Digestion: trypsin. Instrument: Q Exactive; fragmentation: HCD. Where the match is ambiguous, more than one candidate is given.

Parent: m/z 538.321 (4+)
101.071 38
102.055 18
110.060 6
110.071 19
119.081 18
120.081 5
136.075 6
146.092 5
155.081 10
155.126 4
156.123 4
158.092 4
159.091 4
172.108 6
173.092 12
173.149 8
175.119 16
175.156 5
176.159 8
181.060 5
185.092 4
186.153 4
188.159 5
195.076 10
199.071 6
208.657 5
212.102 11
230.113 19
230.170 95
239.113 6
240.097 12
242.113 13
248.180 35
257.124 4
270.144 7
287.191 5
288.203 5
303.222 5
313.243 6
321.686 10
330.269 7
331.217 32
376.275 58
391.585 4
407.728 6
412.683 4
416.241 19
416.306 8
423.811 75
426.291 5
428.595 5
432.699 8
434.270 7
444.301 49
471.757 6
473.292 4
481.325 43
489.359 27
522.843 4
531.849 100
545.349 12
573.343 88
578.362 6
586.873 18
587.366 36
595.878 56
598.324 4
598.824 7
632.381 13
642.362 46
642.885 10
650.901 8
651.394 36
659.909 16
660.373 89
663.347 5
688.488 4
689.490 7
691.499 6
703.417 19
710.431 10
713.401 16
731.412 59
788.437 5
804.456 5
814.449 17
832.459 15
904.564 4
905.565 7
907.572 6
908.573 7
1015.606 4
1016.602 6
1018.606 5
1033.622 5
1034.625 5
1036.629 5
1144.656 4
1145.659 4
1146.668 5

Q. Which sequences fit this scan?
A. (+229.16)-TIESATQQTDK(+229.16)LK(+229.16)
Probability: 99%
Not ruled out: none close

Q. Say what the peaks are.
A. imm(Q) 101.071 | imm(E) 102.055 | internal-AT-H2O 155.081 | internal-AT 173.092 | internal-TQ-H2O 212.102 | internal-TQ 230.113 | tag ion 230.170 | internal-QQ 257.124 | a1 303.222 | b1 331.217 | y1 376.275 | a2 416.306 | y3++ 423.811 | b2-H2O 426.291 | b2 444.301 | internal-DK(+229.16) 473.292 | y4++ 481.325 | y2 489.359 | y5-H2O++ 522.843 | y5++ 531.849 | a3 545.349 | b3 573.343 | y6-H2O++ 586.873 | y6-NH3++ 587.366 | y6++ 595.878 | a4 632.381 | b4-H2O 642.362 | y7-H2O++ 650.901 | y7-NH3++ 651.394 | y7++ 659.909 | b4 660.373 | a5 703.417 | y8++ 710.431 | b5-H2O 713.401 | b5 731.412 | b6-H2O 814.449 | b6 832.459

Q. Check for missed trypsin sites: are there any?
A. 1, located after K11.